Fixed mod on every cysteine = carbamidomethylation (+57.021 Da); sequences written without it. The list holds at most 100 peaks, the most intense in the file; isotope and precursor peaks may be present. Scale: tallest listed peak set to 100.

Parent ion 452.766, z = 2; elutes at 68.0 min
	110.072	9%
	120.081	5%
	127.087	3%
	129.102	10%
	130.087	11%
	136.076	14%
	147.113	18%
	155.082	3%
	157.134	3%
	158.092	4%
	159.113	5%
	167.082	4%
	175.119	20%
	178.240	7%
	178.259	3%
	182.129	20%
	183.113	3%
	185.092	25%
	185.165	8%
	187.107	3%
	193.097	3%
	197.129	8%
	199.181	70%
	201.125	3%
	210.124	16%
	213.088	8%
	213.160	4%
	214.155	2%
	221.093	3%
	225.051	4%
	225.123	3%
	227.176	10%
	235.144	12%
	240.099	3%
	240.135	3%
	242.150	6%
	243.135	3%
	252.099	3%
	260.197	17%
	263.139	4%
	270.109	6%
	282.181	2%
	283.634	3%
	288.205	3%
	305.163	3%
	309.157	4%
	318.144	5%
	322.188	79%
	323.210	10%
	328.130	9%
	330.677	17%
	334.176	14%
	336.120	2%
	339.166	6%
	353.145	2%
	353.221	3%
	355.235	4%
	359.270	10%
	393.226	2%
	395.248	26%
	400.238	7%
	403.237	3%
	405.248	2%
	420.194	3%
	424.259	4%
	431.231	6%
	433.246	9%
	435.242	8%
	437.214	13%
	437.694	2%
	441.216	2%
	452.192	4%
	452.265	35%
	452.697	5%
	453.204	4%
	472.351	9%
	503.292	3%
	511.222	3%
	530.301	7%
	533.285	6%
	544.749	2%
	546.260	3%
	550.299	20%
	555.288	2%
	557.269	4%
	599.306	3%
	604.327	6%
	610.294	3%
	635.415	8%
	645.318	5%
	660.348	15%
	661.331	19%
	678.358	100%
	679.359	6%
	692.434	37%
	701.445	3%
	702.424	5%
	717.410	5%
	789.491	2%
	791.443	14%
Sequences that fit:
* LIQLDFR	99%
Modified residues: none; Formula: C42H69N11O11; Explained intensity: 42%; Bond coverage: 6 of 6; Protein match: YgiT-type zinc finger domain-containing protein (Moth_1570, Q2RI62); Taxon: Moorella thermoacetica; Order not shown by the fragments: none
Labelled peaks: {"120.081": "Imm-F", "158.092": "y1-NH3", "175.119": "y1", "199.181": "a2", "214.155": "internal IQ-CO", "227.176": "b2", "242.150": "internal IQ", "305.163": "y2-NH3", "322.188": "y2", "330.677": "y5-H2O 2+", "355.235": "b3", "437.214": "y3", "550.299": "y4", "660.348": "y5-H2O", "661.331": "y5-NH3", "678.358": "y5", "679.359": "y5 iso1", "791.443": "y6"}

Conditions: The sample comes from Moorella thermoacetica ATCC 39073. Experimental condition: strain: ATCC 39073. Cleavage enzyme: trypsin. Mass spectrometer Orbitrap Fusion Lumos, fragmentation HCD.